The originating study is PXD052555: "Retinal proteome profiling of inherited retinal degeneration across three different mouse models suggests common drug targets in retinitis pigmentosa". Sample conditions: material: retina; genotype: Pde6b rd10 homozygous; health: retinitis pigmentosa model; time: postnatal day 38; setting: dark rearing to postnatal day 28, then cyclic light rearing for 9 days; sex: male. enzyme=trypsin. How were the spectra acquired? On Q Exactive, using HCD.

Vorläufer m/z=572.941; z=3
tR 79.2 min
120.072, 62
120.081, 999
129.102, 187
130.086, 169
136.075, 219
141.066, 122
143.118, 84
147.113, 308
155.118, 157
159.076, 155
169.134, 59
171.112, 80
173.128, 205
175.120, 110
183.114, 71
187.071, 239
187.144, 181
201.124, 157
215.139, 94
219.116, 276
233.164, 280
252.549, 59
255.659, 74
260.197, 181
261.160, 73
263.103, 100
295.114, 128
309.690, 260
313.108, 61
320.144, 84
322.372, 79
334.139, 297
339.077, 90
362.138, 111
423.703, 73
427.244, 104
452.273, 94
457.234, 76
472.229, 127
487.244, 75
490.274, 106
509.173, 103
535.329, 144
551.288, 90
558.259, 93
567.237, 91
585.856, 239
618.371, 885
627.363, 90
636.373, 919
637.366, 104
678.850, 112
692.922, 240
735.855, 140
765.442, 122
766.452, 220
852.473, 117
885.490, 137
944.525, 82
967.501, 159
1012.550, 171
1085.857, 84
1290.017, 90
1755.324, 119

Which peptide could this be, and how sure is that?
M(ox)VDM(ox)LQDSFPARFK 0.99

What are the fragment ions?
ion	m/z
imm. F	120.081
y1-H2O	129.102
y1-NH3	130.086
y1	147.113
b2-CH4SO	183.114
a2	219.116
y4++	261.160
y5++	309.690
a3	334.139
b3	362.138
b4	509.173
b5-CH4SO	558.259
y5	618.371
y12++	735.855
y6	765.442
y7	852.473
y8	967.501

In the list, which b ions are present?
b3 and b4.

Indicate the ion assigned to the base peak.
That's imm. F at m/z 120.081, in other words the immonium ion of phenylalanine.